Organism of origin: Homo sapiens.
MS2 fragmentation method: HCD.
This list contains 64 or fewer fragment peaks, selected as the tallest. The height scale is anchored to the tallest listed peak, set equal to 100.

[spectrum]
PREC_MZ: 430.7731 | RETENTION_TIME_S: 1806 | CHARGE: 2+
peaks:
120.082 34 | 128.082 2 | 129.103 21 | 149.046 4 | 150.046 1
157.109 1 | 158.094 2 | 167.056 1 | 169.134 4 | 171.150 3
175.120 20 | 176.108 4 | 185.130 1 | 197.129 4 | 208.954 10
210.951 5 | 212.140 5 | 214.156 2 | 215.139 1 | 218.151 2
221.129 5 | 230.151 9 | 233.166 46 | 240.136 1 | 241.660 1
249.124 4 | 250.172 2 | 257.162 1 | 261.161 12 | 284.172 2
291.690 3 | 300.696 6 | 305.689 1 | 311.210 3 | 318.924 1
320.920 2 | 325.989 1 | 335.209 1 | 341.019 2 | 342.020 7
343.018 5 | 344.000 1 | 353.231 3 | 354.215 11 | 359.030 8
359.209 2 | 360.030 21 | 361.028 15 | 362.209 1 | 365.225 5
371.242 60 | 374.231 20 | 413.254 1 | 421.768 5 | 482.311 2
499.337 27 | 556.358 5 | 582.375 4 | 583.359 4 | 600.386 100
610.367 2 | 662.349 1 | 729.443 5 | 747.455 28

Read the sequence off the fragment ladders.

The 2+ precursor at m/z 430.7731 corresponds to a neutral mass of 859.532 Da.

y series (read from the C-terminus; start 19.018, water plus a proton):
y1 175.120: +156.102 = R
y3 371.242: +196.122 = maybe P + V; order not shown
y4 499.337: +128.095 = K
y5 600.386: +101.049 = T
y6 747.455: +147.069 = F
Step from the final y ion to the whole peptide (MH+): 113.08 = L/I

From a start of one proton (1.007), the b ions read from the N-terminal end:
b2 261.161: +260.154 = maybe F + L/I; order not shown
b3 362.209: +101.048 = T

Reading, N- to C-terminus: LFTK<gap 196.122>R (unresolved stretches are given as masses). L stands for leucine or isoleucine, which have the same mass.

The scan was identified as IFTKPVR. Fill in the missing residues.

196.122 = PV (calculated 196.121)
Peptide mass: 859.528 Da (calculated).

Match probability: 98%
Peaks accounted for: y(5) = 600.386 | y(3) = 371.242 | a(2) = 233.166 | immonium F = 120.082 | y(6) = 747.455 | y(4) = 499.337 | y(6)²⁺ = 374.231 | y(1) = 175.120 | b(2) = 261.161 | y(3)-NH3 = 354.215 | internal TK = 230.151 | y(5)²⁺ = 300.696 | y(6)-H2O²⁺ = 365.225 | precursor-H2O²⁺ = 421.768 | y(6)-H2O = 729.443 | internal TK-H2O = 212.140 | internal FT-CO = 221.129 | y(5)-NH3 = 583.359 | internal FT = 249.124 | internal PV = 197.129 | internal PV-CO = 169.134 | y(5)-H2O = 582.375 | y(3)-H2O = 353.231 | y(5)-H2O²⁺ = 291.690 | y(4)²⁺ = 250.172 | y(1)-NH3 = 158.094 | y(4)-NH3 = 482.311 | y(4)-NH3²⁺ = 241.660 | b(3) = 362.209 | y(1)-H2O = 157.109 | y(2)-NH3 = 257.162